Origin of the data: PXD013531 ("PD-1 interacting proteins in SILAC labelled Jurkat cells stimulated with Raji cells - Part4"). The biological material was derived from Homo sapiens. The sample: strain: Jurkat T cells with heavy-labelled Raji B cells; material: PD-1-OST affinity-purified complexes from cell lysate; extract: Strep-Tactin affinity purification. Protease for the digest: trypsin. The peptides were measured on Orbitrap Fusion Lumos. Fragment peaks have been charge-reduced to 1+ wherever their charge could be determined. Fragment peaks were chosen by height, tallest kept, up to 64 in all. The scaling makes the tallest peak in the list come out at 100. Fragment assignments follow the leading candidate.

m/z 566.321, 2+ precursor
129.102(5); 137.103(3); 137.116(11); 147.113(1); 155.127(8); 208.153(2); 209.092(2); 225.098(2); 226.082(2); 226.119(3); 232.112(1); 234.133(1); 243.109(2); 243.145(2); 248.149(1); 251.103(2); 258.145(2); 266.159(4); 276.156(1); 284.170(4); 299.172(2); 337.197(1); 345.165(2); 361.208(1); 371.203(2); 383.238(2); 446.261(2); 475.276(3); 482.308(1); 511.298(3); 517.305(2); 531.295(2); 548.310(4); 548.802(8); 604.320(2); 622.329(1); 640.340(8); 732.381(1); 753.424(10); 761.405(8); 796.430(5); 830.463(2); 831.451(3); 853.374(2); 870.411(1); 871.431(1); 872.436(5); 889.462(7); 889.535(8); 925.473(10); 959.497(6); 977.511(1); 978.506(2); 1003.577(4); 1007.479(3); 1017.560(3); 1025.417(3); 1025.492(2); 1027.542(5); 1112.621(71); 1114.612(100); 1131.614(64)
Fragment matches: y1 = 155.127, y2 = 284.170, y3 = 383.238, y4 = 511.298, y5 = 640.340, y6 = 753.424, y7 = 889.535, y8 = 1003.577, b2 = 243.109, b8 = 977.511, y1-H2O = 137.116, y2-H2O = 266.159, y5-H2O = 622.329, b2-H2O = 225.098, b2-NH3 = 226.082, b3-H2O = 361.208, b4-NH3 = 475.276, b5-NH3 = 604.320, b6-NH3 = 732.381, b7-H2O = 830.463, b7-NH3 = 831.451, b8-H2O = 959.497
Possible peptides:
- QNK[Label:13C(6)15N(2)]LEQVEK[Label:13C(6)15N(2)]	confident
Modified residues: a heavy SILAC label on K3 and a heavy SILAC label on K9
Calculated mass: 1130.6266 Da
Backbone bonds with an ion: 8 of 8
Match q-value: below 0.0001
Source protein: ATP synthase peripheral stalk subunit OSCP, mitochondrial (ATP5PO, P48047)
Organism: Homo sapiens